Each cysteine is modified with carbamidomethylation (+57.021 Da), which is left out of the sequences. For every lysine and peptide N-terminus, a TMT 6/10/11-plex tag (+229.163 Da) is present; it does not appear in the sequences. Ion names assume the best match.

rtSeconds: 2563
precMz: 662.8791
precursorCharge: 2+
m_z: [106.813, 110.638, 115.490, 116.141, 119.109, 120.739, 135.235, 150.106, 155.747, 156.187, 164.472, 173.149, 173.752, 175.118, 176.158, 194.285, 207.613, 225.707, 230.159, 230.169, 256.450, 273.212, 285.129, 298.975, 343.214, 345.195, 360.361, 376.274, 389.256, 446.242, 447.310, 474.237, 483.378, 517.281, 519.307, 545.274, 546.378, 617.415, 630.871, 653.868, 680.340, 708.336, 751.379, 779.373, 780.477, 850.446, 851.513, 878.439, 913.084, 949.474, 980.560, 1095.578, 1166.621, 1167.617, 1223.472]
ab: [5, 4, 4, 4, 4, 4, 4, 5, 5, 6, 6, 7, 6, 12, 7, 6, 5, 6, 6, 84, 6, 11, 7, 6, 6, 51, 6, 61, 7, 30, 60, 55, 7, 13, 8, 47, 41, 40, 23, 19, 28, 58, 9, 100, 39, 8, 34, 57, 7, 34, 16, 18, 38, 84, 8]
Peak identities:
  376.27 y1 +K
  447.31 y2 +A
  546.38 y3 +V
  617.42 y4 +A
  780.48 y5 +Y
  851.51 y6 +A
  980.56 y7 +E
  345.20 b1 +D
  474.24 b2 +E
  545.27 b3 +A
  708.34 b4 +Y
  779.37 b5 +A
  878.44 b6 +V
  949.47 b7 +A
  446.24 a2
  517.28 a3
  680.34 a4
  751.38 a5
  850.45 a6
  653.87 precursor-H2O++
  230.17 tag ion
Candidate: DEAYAVAK [99%]
Mods: only the fixed ones | Formula: C54[13C]8H99N11[15N]2O18 | Theoretical neutral mass: 1323.7440 Da | Backbone bonds with an ion: 7 of 7 | Precursor neutral mass: 1323.744 Da | Termini: one end was not made by the enzyme | Order taken from the database: none

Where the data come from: Source organism: Felis catus. Experimental condition: material: kidney cortex. Digest: trypsin. Spectra from Orbitrap Fusion Lumos.